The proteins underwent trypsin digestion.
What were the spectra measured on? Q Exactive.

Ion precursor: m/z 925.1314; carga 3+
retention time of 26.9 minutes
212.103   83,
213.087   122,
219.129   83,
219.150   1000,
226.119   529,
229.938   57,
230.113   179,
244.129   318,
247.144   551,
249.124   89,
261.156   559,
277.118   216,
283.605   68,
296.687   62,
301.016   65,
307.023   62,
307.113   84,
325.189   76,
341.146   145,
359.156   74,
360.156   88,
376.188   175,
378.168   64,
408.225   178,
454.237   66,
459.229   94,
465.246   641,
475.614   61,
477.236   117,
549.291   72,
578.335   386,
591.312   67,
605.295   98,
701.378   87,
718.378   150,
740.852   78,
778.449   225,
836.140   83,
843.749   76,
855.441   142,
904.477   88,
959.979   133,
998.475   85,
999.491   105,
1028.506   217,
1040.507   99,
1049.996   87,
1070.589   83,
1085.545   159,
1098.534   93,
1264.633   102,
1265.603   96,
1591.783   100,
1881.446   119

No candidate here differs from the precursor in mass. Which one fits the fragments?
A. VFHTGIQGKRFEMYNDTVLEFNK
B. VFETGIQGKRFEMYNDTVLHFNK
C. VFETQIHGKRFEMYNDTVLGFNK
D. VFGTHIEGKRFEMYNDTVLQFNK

C; VFETQIHGKRFEMYNDTVLGFNK.

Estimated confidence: very strong
Ion assignments: internal TQ-H2O at 212.103, a2+ at 219.150, internal TQ at 230.113, y2-NH3+ at 244.129, b2+ at 247.144, internal FE-CO at 249.124, y2+ at 261.156, internal FE at 277.118, internal ETQ-H2O at 341.146, internal ETQ at 359.156, internal FET-H2O at 360.156, b3+ at 376.188, internal FET at 378.168, y3+ at 408.225, b4-H2O+ at 459.229, y4+ at 465.246, b4+ at 477.236, y5+ at 578.335, b5+ at 605.295, b6+ at 718.378, y7+ at 778.449, b7+ at 855.441, y16++ at 959.979, b16++ at 998.475, y17++ at 1028.506, b18++ at 1098.534